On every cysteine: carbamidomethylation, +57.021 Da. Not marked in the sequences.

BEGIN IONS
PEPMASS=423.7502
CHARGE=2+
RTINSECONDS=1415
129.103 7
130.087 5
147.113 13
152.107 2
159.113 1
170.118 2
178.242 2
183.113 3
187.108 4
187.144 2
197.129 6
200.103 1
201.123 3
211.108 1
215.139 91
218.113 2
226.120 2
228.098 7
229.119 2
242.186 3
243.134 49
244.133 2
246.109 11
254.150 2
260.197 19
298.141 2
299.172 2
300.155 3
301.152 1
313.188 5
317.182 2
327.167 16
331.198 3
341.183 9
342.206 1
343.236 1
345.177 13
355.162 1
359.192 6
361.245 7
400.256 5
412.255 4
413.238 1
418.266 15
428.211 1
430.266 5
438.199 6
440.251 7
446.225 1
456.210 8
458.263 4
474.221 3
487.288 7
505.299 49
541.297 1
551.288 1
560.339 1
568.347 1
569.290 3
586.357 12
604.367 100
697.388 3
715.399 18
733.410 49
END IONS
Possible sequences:
  LEVSGTIK, very high, 99%
Mass error: +0.0 ppm | Share of listed intensity explained: 81% | Organism: Moorella thermoacetica | Stretches of unproven order: none
Ion assignments:
m/z 147.113: y1
m/z 260.197: y2
m/z 361.245: y3
m/z 418.266: y4
m/z 505.299: y5
m/z 604.367: y6
m/z 733.410: y7
m/z 243.134: b2
m/z 342.206: b3
m/z 129.103: y1-H2O
m/z 130.087: y1-NH3
m/z 242.186: y2-H2O
m/z 343.236: y3-H2O
m/z 400.256: y4-H2O
m/z 201.123: y4-NH3++
m/z 487.288: y5-H2O
m/z 586.357: y6-H2O
m/z 715.399: y7-H2O
m/z 569.290: b6-H2O
m/z 215.139: a2
m/z 159.113: VS-CO internal
m/z 187.108: VS internal
m/z 211.108: EV-H2O internal
m/z 228.098: SGT-H2O internal
m/z 229.119: EV internal
m/z 246.109: SGT internal
m/z 345.177: VSGT internal
m/z 359.192: SGTI internal

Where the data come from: Sample origin: Moorella thermoacetica ATCC 39073. Proteomics of the Moorella thermoacetica-CdS photosynthetic biohybrid system, aiming to clarify electron transport, CO2 fixation and energy production. Experimental condition: strain: ATCC 39073. Digestion enzyme: trypsin. Instrument used: Orbitrap Fusion Lumos. Fragmentation used: HCD.